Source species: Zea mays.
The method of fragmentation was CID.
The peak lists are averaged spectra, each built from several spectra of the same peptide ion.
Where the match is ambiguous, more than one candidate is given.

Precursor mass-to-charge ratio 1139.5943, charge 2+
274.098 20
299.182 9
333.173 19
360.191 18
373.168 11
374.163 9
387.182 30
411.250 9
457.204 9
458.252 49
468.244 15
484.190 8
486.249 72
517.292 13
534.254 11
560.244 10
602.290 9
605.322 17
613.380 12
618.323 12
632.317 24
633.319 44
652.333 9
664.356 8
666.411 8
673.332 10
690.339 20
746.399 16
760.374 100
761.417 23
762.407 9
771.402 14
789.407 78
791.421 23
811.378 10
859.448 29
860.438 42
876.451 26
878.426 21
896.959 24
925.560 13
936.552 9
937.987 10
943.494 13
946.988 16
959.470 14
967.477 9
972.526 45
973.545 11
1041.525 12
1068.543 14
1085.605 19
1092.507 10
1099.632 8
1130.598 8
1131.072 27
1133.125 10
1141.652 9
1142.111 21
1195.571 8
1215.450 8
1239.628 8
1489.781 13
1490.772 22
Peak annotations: 333.173 = y3 | 517.292 = y5 | 632.317 = y6 | 760.374 = y7 | 859.448 = y8 | 972.526 = y9 | 1085.605 = y10 | 896.959 = y17²⁺ | 274.098 = b3 | 387.182 = b4 | 486.249 = b5 | 633.319 = b6 | 690.339 = b7 | 789.407 = b8 | 1092.507 = b11 | 937.987 = y18-NH3²⁺ | 468.244 = b5-H2O | 771.402 = b8-H2O | 959.470 = b10-H2O | 458.252 = a5 | 605.322 = a6 | 761.417 = a8 | 1131.072 = p-NH3²⁺ | 762.407 = a8 iso1 | 973.545 = y9 iso1
Peptide candidates: {"TGDIVFGVSTDTLLVQDAIGEK": 0.99}
Modifications: none
Formula: C100H164N24O36
Theoretical neutral mass: 2277.1740 Da
Explained intensity: 59%
Order taken from the database: T1-D3, S9-D11, A18-I19, G20-K22